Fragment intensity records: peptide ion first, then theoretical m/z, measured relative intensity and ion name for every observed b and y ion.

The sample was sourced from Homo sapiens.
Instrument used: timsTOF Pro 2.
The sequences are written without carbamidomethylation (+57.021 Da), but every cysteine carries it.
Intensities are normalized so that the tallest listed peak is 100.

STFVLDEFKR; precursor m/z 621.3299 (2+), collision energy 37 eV
303.214 10 y2
336.155 29 b3
435.224 28 b4
450.282 25 y3
548.308 5 b5
579.325 19 y4
663.335 13 b6
694.352 96 y5
807.436 100 y6
906.504 93 y7
1053.573 37 y8
1154.620 5 y9

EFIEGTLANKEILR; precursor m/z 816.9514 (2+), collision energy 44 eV
277.118 55 b2
390.202 41 b3
401.287 54 y3
519.245 100 b4
677.314 34 b6
772.468 24 y6
843.505 35 y7
861.435 15 b8
956.589 32 y8
1057.636 82 y9
1114.658 19 y10
1243.700 24 y11
1356.785 40 y12

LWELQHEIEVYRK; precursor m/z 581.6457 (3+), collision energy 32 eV
300.171 25 b2
404.240 5 y6++
466.277 41 y3
537.291 72 y8++
542.297 24 b4
601.320 50 y9++
657.862 26 y10++
694.388 32 y5
722.383 100 y11++
807.415 21 b6
807.472 26 y6
815.423 49 y12++
936.457 31 b7
936.515 47 y7
1073.574 41 y8

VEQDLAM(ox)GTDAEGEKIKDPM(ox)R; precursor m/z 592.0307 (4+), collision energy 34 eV
357.177 41 b3
419.207 59 y3
472.204 46 b4
534.234 60 y4
545.290 73 y9++
585.288 55 b5
609.811 54 y10++
645.330 39 y11++
656.325 100 b6
662.329 38 y5
702.843 62 y12++
753.367 51 y13++
775.413 19 y6
781.878 33 y14++
855.395 54 y15++
860.382 46 b8
890.914 80 y16++
903.508 88 y7
916.441 38 b17++
947.456 43 y17++
961.430 7 b9
1032.551 24 y8
1089.572 35 y9
1404.679 7 y12